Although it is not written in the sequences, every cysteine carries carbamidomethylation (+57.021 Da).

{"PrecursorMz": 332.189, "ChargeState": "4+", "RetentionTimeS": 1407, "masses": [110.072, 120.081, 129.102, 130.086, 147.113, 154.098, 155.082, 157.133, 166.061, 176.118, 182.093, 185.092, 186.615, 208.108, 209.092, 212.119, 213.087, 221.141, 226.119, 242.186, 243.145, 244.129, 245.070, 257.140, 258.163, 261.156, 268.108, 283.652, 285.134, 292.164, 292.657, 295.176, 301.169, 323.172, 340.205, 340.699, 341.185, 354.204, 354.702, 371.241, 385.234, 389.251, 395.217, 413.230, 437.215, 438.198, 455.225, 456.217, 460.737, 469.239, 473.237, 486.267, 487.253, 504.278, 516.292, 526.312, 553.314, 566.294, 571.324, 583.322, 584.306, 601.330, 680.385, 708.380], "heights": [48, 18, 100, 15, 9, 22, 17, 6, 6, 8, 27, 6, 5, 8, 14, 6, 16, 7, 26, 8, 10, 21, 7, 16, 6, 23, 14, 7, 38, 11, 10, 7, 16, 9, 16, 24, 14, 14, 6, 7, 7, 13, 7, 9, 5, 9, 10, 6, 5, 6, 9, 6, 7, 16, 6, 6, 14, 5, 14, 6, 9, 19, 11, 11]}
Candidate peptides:
- QALKFHPDKNK, probability 99%
Modifications: none
Chemical formula: C60H96N18O16
Bond coverage: 5 of 10
Source protein: DnaJ homolog subfamily B member 4 (DNAJB4, Q9UDY4)
Position in protein: 27-37
Organism: Homo sapiens
Neutral mass: 1324.727 Da
Annotation:
y1-H2O: 129.102
H immonium: 110.072
FH internal: 285.134
b2-H2O: 182.093
y2: 261.156
y2-NH3: 244.129
y5: 601.330
F immonium: 120.081
y5 2+: 301.169
y4: 504.278
FH-CO internal: 257.140
PD internal: 213.087
y1-NH3: 130.086
b5-NH3: 571.324
b6-H2O 2+: 354.204
PDK internal: 341.185
y3: 389.251
b6-NH3: 708.380
y5-H2O 2+: 292.164
PDKN internal: 455.225
y5-NH3 2+: 292.657
y2-H2O: 243.145
y5-NH3: 584.306
y1: 147.113
KFH internal: 413.230
LK internal: 242.186
b3-H2O: 295.176
y3-H2O: 371.241
y4-NH3: 487.253
y4-H2O: 486.267
LKFH internal: 526.312
PD-CO internal: 185.092
y5-H2O: 583.322
b8-NH3 2+: 460.737
y3-NH3 2+: 186.615

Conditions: Sample organism: Homo sapiens. Digest: trypsin. The fragments were produced by HCD.